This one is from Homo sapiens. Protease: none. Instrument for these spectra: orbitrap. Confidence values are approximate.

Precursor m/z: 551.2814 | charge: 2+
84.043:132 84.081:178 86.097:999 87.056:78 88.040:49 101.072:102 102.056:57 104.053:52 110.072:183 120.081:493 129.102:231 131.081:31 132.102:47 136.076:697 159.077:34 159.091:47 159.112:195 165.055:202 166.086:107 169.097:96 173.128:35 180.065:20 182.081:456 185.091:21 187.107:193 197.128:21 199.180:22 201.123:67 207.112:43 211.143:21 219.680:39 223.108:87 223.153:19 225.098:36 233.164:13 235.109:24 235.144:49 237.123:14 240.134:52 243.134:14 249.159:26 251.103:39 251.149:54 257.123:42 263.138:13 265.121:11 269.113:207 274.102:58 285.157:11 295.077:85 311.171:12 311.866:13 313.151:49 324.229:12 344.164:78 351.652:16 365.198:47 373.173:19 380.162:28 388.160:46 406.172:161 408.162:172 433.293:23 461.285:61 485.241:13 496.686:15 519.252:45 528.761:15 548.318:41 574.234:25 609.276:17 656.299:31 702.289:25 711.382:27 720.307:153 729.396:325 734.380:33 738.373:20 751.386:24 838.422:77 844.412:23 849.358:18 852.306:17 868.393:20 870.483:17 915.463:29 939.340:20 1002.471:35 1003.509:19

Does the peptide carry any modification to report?
No reportable modification.

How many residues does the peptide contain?
The peptide is 10 residues long.

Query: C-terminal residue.
Y, tyrosine.

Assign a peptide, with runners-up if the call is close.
{"VSADPLLHSY": "99%"}

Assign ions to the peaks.
Imm-L/I (86.10), Imm-D (88.04), Imm-H (110.07), SA-CO internal (131.08), Imm-Y (136.08), SA internal (159.08), a2 (159.11), b2-H2O (169.10), y1 (182.08), b2 (187.11), PL internal (211.14), LH-CO internal (223.15), HS internal (225.10), b3-H2O (240.13), y2-H2O (251.10), LH internal (251.15), y2 (269.11), SAD internal (274.10), PLL internal (324.23), y6 2+ (365.20), b4 (373.17), y3-H2O (388.16), y3 (406.17), PLLH internal (461.29), y4 (519.25), PLLHS internal (548.32), y6-H2O (711.38), y6 (729.40), y7 (844.41), y8 (915.46), y9 (1002.47)

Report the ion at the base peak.
The m/z 86.097 peak is Imm-L/I, meaning the immonium ion of leucine or isoleucine.

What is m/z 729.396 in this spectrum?
The peak at m/z 729.396 comes from y6, that is, the last 6 residues (PLLHSY), charge 1+.

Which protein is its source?
Histone-lysine N-methyltransferase NSD2 (NSD2, O96028), residues 240 to 249.

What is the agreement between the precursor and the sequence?
Taking 551.2824 as the calculated m/z, the error equals -1.8 ppm.